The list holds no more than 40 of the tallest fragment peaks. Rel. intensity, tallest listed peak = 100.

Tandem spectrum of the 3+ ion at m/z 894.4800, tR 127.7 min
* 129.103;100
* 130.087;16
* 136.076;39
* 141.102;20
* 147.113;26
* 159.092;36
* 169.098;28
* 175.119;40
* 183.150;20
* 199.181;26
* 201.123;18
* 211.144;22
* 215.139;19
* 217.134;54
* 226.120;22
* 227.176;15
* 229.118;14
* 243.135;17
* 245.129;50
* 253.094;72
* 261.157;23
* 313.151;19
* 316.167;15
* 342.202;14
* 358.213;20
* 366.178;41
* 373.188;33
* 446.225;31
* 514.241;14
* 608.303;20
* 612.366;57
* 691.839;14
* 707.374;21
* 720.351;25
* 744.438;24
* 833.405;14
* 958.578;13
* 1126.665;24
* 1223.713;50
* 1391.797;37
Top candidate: QVPGIKFSIRPQQPYNDLPPGSSR - 40%
Neutral mass: 2680.418 Da
Annotated peaks:
  175.119 y(1)
  1126.665 b(10)
  1223.713 b(11)
  612.366 b(11)++
  245.129 y(2)-NH3
  136.076 Imm-Y

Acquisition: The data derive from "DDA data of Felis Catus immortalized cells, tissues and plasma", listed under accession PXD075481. Organism of origin: Felis catus. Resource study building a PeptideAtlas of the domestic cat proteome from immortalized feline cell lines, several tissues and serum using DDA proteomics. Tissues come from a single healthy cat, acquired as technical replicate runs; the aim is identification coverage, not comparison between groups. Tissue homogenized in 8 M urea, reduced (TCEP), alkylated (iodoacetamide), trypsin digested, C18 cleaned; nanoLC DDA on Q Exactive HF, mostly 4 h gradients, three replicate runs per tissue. Recorded for this sample: material: brain tissue; health: healthy. Digestion was done with trypsin. Instrument: Q Exactive HF (fragmentation by HCD).